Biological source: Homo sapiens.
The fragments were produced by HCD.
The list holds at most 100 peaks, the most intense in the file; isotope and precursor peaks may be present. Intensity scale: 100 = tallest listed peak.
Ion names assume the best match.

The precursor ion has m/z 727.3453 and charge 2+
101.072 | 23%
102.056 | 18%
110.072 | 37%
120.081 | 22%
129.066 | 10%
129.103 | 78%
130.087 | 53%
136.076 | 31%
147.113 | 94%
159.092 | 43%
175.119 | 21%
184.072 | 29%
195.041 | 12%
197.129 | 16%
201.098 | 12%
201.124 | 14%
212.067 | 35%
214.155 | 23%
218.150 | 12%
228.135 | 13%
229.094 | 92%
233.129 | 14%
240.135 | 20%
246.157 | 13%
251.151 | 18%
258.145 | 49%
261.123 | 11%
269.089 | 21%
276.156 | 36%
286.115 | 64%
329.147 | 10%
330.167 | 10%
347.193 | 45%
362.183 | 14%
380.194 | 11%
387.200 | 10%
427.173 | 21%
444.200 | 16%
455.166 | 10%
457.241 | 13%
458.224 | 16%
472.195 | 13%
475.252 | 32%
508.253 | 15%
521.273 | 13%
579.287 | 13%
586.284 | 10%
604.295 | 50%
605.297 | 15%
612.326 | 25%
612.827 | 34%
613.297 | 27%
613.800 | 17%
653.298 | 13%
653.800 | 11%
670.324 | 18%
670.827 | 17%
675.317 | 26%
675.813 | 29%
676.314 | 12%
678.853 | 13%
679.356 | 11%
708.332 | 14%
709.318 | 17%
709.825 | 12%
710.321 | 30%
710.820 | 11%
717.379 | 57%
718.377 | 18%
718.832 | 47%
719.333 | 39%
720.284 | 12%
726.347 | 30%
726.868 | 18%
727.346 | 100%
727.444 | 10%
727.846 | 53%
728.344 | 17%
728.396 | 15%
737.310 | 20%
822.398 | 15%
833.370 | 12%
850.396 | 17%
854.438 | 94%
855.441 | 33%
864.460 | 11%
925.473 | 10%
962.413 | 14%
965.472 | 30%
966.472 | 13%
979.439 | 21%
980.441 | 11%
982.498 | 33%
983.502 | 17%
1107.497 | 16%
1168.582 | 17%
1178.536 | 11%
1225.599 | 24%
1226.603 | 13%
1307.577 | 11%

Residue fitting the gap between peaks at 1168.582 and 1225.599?
Gap 57.017: glycine (G), residue mass 57.021.

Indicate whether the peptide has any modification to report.
Nope.

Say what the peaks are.
ion	m/z
precursor 2+	727.346
y1	147.113
y7	854.438
b2	229.094
y1-H2O	129.103
b3	286.115
y6	717.379
y1-NH3	130.087
precursor 2+ iso1	727.846
y5	604.295
y2-H2O	258.145
precursor-NH3 2+	718.832
y3	347.193
immonium W	159.092
precursor-NH3 2+ iso1	719.333
immonium H	110.072
y2	276.156
b2-NH3	212.067
y8	982.498
y7 iso1	855.441
y4	475.252
y8-NH3	965.472
y10 2+	613.297
y10	1225.599
immonium Q	101.072
b3-NH3	269.089
b8	979.439
b6	737.310
y11 2+	670.324
internal-HL	251.151
y6 iso1	718.377
immonium E	102.056
y11 2+ iso1	670.827
b7	850.396
y8 iso1	983.502
y9	1168.582
a6	709.318
precursor 2+ iso2	728.344
y10 2+ iso1	613.800
b9	1107.497
a4	444.200
y4-NH3	458.224
internal-QHLE	508.253
a7	822.398
y5 iso1	605.297
b8-NH3	962.413
internal-HLE-H2O	362.183
y10 iso1	1226.603
y4-H2O	457.241
b4	472.195
y8-NH3 iso1	966.472
b6-NH3	720.284
a2	201.098
b7-NH3	833.370
internal-HLE	380.194
b11	1307.577
b10	1178.536
b8 iso1	980.441
y5-H2O	586.284
b4-NH3	455.166
internal-EQA	329.147
y3-NH3	330.167

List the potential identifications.
NNGWQHLEQAEK
Estimated probability: 99%
Could also be: -

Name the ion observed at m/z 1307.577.
mz=1307.577; ion=b11; description=the first 11 residues (NNGWQHLEQAE), charge 1+